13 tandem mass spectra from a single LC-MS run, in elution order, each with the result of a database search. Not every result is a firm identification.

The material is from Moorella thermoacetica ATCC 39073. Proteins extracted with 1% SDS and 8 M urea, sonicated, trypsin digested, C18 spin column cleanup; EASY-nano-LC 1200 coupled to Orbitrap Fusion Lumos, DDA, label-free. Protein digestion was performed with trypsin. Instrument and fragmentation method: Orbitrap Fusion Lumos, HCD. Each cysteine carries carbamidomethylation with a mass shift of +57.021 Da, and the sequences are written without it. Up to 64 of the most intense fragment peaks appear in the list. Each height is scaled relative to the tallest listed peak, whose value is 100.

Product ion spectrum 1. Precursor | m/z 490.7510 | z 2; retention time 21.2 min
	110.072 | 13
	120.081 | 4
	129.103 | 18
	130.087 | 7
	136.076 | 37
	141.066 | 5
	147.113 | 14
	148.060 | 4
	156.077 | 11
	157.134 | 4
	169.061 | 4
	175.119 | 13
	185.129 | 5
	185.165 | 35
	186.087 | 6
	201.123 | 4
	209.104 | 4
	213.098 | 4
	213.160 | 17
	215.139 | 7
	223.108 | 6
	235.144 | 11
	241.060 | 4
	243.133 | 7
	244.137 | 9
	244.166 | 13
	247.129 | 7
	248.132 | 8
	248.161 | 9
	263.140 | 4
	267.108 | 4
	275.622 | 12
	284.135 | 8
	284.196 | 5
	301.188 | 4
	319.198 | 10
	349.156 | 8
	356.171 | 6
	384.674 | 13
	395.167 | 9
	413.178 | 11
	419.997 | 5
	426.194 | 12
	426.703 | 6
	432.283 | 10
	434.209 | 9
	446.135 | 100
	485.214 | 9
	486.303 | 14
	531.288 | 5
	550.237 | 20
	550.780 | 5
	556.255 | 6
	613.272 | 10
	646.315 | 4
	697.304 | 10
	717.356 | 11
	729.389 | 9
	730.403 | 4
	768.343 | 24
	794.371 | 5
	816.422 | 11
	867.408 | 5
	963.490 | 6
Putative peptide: LVAFHEAGH (prob. 99%)
Bonds covered: 8 of 8; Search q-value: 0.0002; Termini: one end was not made by the enzyme; Order taken from the database: none
Peak assignments: [(185.165, "a2+"), (768.343, "y7+"), (550.237, "y5+"), (213.160, "b2+"), (110.072, "imm(H)"), (384.674, "y7++"), (275.622, "y5++"), (156.077, "y1+"), (413.178, "y4+"), (697.304, "y6+"), (434.209, "y8++"), (395.167, "y4-H2O+"), (485.214, "internal AFHE"), (349.156, "y6++"), (284.135, "y3+"), (356.171, "internal AFH"), (867.408, "y8+"), (284.196, "b3+"), (213.098, "y2+"), (120.081, "imm(F)")]

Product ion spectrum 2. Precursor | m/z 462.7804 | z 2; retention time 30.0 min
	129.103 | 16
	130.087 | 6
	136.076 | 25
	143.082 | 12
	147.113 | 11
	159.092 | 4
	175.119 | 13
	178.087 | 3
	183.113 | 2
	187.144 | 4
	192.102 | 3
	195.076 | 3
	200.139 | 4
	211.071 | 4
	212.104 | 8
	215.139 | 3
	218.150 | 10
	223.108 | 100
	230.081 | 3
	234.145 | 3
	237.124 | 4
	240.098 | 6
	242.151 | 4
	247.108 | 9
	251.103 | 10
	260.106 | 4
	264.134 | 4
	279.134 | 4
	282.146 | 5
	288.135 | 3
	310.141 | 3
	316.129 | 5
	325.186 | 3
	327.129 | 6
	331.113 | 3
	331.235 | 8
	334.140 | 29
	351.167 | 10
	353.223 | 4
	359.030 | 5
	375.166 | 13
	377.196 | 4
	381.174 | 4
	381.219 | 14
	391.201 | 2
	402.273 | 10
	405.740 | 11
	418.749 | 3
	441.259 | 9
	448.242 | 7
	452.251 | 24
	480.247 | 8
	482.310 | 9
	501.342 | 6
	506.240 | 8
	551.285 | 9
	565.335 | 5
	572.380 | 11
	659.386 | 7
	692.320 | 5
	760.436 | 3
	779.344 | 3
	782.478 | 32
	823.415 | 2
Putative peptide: AAE[Dehydrated]VAVALAK (prob. 85%); anything else (prob. 15%)
Bonds covered: 7 of 9; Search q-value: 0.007; Protein's organism: Moorella thermoacetica; Order taken from the database: E3-V4
Peak assignments: [(782.478, "y8+"), (129.103, "y1-H2O+"), (143.082, "b2+"), (147.113, "y1+"), (572.380, "y6+"), (402.273, "y4+"), (218.150, "y2+"), (331.235, "y3+"), (130.087, "y1-NH3+"), (501.342, "y5+"), (200.139, "y2-H2O+"), (760.436, "b9-H2O+"), (418.749, "y9-NH3++")]

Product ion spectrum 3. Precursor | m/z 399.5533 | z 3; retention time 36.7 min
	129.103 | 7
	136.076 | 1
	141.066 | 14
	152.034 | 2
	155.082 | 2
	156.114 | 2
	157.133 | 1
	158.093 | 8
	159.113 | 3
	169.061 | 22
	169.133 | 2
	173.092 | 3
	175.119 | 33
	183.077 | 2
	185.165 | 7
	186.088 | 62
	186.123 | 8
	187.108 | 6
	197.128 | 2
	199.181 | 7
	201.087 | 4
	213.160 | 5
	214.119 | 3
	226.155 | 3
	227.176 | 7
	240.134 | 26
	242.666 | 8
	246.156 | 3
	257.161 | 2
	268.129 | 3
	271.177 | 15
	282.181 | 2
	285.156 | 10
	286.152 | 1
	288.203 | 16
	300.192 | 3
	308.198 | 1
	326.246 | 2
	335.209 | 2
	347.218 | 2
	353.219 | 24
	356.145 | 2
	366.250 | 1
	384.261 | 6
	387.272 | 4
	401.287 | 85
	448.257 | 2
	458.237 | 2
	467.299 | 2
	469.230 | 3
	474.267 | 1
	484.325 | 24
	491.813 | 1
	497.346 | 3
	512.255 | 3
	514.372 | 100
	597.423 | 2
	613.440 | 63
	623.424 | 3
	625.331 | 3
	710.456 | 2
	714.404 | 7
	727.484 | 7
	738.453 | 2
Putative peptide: RELPELPDAR selected as M+1 (prob. 40%); anything else (prob. 60%)
Peak assignments: [(175.119, "y1+"), (240.134, "b4-NH3++"), (158.093, "y1-NH3+"), (246.156, "y2+"), (625.331, "b5+"), (458.237, "y4+"), (286.152, "b2+")]

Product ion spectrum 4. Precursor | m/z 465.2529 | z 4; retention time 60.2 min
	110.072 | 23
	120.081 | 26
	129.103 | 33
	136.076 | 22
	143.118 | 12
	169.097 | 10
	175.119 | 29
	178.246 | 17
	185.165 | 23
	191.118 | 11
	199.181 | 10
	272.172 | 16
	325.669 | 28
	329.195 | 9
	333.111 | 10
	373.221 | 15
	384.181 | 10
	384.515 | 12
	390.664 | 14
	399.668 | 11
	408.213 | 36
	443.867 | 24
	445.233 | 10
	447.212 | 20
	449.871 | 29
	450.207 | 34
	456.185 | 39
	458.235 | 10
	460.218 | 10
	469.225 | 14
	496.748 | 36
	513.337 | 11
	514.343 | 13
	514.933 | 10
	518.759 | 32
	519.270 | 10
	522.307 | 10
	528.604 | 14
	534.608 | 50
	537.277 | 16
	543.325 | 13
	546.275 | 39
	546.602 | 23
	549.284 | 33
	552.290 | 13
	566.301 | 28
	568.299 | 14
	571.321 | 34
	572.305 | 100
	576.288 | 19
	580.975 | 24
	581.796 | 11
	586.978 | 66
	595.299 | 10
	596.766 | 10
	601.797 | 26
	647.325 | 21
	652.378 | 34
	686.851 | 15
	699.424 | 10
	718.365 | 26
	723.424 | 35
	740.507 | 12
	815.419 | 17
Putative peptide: VIRPGEAVVGGELGLTPR with a calcium ion in place of two protons (+37.947 Da) (unlocalised) (prob. 90%)
Peak assignments: [(586.978, "y17+++"), (723.424, "b7+"), (652.378, "b6+"), (549.284, "y16+++"), (518.759, "y10++"), (175.119, "y1+"), (601.797, "b12++"), (185.165, "a2+"), (272.172, "y2+"), (373.221, "y3+"), (686.851, "b14++"), (469.225, "y9++"), (568.299, "y11++"), (543.325, "y5+"), (460.218, "y9-H2O++"), (595.299, "y12-NH3++")]

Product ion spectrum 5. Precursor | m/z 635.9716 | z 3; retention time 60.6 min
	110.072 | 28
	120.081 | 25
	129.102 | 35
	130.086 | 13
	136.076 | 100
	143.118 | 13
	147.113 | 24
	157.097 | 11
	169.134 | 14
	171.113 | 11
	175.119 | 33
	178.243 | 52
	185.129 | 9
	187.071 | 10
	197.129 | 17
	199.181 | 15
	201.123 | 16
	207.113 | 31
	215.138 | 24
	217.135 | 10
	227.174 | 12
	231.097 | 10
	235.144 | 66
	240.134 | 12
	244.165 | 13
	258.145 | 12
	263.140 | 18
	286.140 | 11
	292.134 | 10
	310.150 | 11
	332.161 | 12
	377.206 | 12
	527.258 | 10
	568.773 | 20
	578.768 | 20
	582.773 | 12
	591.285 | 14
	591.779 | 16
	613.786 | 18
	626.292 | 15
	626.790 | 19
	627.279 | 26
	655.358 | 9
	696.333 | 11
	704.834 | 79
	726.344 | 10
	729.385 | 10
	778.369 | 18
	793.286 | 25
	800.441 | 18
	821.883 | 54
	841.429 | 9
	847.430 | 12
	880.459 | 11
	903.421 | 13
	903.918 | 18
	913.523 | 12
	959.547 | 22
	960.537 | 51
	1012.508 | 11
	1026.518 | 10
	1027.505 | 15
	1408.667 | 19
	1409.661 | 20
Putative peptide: VYSFPEEDREYLTEK selected as M+1 (prob. 99%)
Bonds covered: 9 of 14; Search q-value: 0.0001; Order taken from the database: P5-E6, D8-E10, Y11-L12, T13-E14
Peak assignments: [(136.076, "imm(Y)"), (704.834, "y11++"), (235.144, "a2+"), (821.883, "y13++"), (129.102, "y1-H2O+"), (627.279, "internal PEEDR"), (120.081, "imm(F)"), (147.113, "y1+"), (215.138, "internal LT"), (1409.661, "y11+ 13C"), (1408.667, "y11+"), (626.790, "b10++"), (903.918, "y14++ 13C"), (778.369, "y12++"), (263.140, "b2+"), (197.129, "internal LT-H2O"), (591.779, "y9++"), (903.421, "y14++"), (130.086, "y1-NH3+"), (258.145, "y2-H2O+"), (582.773, "y9-H2O++"), (377.206, "y3+"), (332.161, "b3-H2O+"), (696.333, "y11-NH3++"), (527.258, "y8++"), (231.097, "internal TE")]

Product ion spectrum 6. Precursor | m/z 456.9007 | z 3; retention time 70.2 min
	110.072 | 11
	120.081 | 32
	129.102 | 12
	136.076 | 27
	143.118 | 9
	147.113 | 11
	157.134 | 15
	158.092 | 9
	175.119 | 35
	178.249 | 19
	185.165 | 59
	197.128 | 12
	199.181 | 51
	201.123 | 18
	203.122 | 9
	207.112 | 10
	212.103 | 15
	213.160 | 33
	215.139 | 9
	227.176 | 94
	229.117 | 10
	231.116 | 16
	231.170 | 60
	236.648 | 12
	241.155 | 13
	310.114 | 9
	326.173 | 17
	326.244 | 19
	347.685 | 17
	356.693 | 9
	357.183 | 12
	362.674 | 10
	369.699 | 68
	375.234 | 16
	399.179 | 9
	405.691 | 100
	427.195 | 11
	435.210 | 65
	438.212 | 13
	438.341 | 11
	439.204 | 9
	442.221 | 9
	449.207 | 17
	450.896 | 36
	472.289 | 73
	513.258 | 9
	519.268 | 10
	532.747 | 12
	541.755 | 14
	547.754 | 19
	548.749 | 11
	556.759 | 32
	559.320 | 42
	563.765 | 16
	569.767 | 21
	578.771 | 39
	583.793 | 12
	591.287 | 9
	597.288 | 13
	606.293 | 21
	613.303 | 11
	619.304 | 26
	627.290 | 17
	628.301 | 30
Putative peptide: LVMVLTDSPSIR with a calcium ion in place of two protons (+37.947 Da); the site is not settled (prob. 90%)
Peak assignments: [(472.289, "y4+"), (185.165, "a2+"), (559.320, "y5+"), (578.771, "y10++"), (450.896, "precursor-H2O+++"), (175.119, "y1+"), (213.160, "b2+"), (628.301, "y11++"), (619.304, "y11-H2O++"), (569.767, "y10-H2O++"), (375.234, "y3+"), (236.648, "y4++"), (158.092, "y1-NH3+")]

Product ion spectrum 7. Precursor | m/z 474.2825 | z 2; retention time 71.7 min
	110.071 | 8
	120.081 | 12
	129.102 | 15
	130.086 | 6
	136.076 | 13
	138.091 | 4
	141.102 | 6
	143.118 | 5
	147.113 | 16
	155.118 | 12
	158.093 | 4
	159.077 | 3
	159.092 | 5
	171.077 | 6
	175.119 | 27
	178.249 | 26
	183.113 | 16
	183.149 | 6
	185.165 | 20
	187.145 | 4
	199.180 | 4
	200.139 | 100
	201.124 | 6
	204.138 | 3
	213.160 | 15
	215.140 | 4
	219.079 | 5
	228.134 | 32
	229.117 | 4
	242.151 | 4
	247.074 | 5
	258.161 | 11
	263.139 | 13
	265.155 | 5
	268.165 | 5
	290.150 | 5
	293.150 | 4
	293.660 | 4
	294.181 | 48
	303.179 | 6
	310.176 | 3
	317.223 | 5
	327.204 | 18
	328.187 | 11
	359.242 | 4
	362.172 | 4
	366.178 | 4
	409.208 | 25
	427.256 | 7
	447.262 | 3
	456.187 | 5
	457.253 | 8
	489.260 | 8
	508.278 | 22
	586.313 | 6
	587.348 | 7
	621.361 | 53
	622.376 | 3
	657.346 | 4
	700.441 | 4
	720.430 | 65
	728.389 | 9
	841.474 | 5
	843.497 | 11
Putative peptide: NLVLVDFK (prob. 99%)
Bonds covered: 6 of 7; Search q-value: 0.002; Termini: one end was not made by the enzyme; Order taken from the database: N1-L2
Peak assignments: [(200.139, "a2+"), (720.430, "y6+"), (621.361, "y5+"), (294.181, "y2+"), (228.134, "b2+"), (409.208, "y3+"), (508.278, "y4+"), (185.165, "internal LV-CO"), (327.204, "b3+"), (147.113, "y1+"), (129.102, "y1-H2O+"), (213.160, "internal LV"), (120.081, "imm(F)"), (328.187, "internal LVD"), (427.256, "internal VLVD"), (130.086, "y1-NH3+"), (362.172, "internal VDF"), (310.176, "b3-NH3+")]

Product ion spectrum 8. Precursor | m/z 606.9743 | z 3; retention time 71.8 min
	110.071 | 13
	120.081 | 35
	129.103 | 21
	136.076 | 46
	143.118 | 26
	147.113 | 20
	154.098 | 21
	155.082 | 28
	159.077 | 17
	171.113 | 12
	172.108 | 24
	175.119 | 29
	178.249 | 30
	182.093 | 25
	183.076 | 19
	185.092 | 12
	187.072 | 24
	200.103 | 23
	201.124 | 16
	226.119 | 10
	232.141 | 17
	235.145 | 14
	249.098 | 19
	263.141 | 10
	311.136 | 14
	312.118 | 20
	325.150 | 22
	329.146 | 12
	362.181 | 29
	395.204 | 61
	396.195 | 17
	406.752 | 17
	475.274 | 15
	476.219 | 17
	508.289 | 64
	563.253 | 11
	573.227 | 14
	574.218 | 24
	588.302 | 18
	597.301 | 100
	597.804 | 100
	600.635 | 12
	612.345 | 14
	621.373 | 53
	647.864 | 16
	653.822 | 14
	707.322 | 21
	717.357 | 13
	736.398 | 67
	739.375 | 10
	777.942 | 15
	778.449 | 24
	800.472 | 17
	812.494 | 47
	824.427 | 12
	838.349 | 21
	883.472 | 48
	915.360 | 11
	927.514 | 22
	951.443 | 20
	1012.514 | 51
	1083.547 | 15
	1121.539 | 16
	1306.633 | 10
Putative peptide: QAAAAVGQGLLMHMYEK selected as M+1 (prob. 90%)
Bonds covered: 7 of 16; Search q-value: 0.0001; Order taken from the database: Q1-A2, A3-V6, G7-Q8, G9-L10, H13-E16
Peak assignments: [(395.204, "b5-H2O+"), (136.076, "imm(Y)"), (182.093, "b2-H2O+"), (172.108, "a2+"), (200.103, "b2+"), (325.150, "b4-NH3+"), (707.322, "y5+"), (838.349, "y6+"), (129.103, "y1-H2O+"), (147.113, "y1+"), (951.443, "y7+"), (183.076, "b2-NH3+"), (396.195, "b5-NH3+"), (476.219, "y7++"), (1121.539, "y9+"), (653.822, "y11++"), (110.071, "imm(H)"), (600.635, "precursor-H2O+++"), (1306.633, "y11+")]

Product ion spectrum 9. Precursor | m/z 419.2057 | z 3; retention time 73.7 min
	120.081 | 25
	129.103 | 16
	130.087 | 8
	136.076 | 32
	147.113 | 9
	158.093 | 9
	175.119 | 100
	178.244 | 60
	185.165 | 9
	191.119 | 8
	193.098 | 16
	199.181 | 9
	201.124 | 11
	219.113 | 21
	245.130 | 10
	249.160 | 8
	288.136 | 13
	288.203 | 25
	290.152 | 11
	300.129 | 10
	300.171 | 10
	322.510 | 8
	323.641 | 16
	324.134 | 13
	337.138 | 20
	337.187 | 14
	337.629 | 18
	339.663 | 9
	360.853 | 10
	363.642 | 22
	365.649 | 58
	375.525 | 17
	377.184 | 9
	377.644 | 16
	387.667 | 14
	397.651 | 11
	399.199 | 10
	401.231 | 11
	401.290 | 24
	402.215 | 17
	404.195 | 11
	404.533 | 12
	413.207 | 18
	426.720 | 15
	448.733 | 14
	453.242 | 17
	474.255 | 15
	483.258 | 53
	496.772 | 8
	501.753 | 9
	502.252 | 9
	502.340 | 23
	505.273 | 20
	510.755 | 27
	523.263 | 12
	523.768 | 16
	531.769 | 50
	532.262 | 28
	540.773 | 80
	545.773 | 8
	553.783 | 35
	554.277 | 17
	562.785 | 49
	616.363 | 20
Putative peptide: MDLVAGETLIR and a calcium ion in place of two protons (+37.947 Da), position not fixed by the fragments (prob. 90%)
Peak assignments: [(175.119, "y1+"), (562.785, "y10++"), (553.783, "y10-H2O++"), (288.203, "y2+"), (401.290, "y3+"), (502.340, "y4+"), (505.273, "y9++"), (413.207, "precursor-H2O+++"), (375.525, "y10+++"), (554.277, "y10-NH3++"), (337.187, "y9+++"), (448.733, "y8++"), (399.199, "y7++"), (158.093, "y1-NH3+")]

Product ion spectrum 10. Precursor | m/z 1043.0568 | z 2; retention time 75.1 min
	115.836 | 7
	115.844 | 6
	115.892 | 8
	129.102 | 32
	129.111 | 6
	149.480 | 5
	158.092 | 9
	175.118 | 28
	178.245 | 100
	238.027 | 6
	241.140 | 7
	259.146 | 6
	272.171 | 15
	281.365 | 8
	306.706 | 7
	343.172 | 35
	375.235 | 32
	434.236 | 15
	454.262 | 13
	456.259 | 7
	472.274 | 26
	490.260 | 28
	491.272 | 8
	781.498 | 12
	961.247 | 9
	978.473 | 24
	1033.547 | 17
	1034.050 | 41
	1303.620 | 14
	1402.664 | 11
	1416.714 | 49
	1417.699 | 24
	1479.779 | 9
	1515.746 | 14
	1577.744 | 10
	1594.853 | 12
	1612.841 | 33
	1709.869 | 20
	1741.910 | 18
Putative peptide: RADLIIVSGGLGPTEDDLSR selected as M+1 (prob. 90%)
Bonds covered: 8 of 19; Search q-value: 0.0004; Order taken from the database: R1-D3, S8-D16, L18-S19
Peak assignments: [(1034.050, "precursor-NH3++"), (343.172, "b3+"), (375.235, "y3+"), (490.260, "y4+"), (175.118, "y1+"), (1709.869, "b17+"), (1741.910, "y17+"), (1033.547, "precursor-H2O++"), (1515.746, "y15+"), (1303.620, "y13+"), (781.498, "b7+"), (1594.853, "b16+"), (1402.664, "y14+"), (158.092, "y1-NH3+"), (456.259, "b4+"), (129.111, "a1+")]

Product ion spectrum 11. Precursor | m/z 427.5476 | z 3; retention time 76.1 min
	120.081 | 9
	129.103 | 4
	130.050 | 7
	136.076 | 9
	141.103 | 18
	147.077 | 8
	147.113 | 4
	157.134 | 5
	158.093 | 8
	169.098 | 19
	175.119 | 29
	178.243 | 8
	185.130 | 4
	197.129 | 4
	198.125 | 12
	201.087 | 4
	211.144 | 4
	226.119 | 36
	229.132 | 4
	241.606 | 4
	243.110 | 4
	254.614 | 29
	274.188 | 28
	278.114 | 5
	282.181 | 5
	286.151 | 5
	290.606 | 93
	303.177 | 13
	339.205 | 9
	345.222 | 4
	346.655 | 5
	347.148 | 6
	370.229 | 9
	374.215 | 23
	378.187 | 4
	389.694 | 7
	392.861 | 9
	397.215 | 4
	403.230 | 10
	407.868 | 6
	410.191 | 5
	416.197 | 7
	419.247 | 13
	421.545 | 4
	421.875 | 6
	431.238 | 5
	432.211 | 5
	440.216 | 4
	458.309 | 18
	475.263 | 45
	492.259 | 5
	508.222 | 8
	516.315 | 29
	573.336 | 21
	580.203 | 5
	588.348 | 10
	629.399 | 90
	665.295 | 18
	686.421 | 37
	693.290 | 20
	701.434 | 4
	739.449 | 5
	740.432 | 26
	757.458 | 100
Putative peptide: NGALADLITAGAR with a calcium ion in place of two protons (+37.947 Da) (unlocalised) (prob. 90%)
Peak assignments: [(475.263, "y5+"), (175.119, "y1+"), (374.215, "y4+"), (693.290, "b7+"), (665.295, "a7+"), (303.177, "y3+"), (588.348, "y6+"), (158.093, "y1-NH3+"), (421.875, "precursor-NH3+++"), (286.151, "y3-NH3+"), (580.203, "b6+"), (701.434, "y7+"), (421.545, "precursor-H2O+++"), (229.132, "y2-NH3+"), (243.110, "b3+")]

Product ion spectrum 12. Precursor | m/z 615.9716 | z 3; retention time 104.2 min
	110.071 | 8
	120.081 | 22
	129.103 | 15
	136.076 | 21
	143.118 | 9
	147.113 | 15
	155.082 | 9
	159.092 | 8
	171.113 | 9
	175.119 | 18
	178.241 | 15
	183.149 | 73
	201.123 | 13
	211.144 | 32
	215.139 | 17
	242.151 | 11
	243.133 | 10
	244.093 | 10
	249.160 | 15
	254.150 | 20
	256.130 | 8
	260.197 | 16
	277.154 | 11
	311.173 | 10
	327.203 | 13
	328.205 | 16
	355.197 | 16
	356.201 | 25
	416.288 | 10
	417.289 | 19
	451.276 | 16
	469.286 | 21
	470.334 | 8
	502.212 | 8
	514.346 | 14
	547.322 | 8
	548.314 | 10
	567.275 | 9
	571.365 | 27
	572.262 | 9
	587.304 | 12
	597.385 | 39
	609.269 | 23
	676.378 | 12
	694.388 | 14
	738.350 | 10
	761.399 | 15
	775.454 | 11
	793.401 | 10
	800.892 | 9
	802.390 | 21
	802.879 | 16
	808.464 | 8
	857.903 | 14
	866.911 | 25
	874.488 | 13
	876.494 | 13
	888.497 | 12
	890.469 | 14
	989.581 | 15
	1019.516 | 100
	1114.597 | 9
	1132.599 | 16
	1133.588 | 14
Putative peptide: unidentified

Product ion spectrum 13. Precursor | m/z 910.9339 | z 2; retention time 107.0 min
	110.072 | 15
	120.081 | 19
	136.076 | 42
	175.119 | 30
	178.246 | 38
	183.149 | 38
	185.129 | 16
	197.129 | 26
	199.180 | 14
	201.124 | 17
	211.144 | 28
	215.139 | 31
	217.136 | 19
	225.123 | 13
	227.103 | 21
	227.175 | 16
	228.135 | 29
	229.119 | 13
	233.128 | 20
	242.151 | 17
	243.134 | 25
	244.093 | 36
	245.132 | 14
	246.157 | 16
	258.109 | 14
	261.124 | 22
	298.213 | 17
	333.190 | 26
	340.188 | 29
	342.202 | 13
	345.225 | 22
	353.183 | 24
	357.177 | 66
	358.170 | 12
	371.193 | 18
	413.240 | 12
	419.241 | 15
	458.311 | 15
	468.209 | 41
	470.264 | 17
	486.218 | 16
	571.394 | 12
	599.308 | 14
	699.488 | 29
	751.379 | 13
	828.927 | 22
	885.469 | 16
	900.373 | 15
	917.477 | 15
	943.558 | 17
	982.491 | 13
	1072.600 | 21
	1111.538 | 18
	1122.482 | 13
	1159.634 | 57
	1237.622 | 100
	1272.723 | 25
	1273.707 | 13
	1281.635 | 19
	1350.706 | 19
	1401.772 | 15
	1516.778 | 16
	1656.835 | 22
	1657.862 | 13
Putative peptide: MLFM[Oxidation]GLEFMGEVPFR selected as M+1 (prob. 65%); anything else (prob. 35%)
Peak assignments: [(175.119, "y1+"), (217.136, "a2+"), (1281.635, "y11+"), (120.081, "imm(F)"), (1111.538, "y9+"), (419.241, "y3+"), (245.132, "b2+"), (982.491, "y8+")]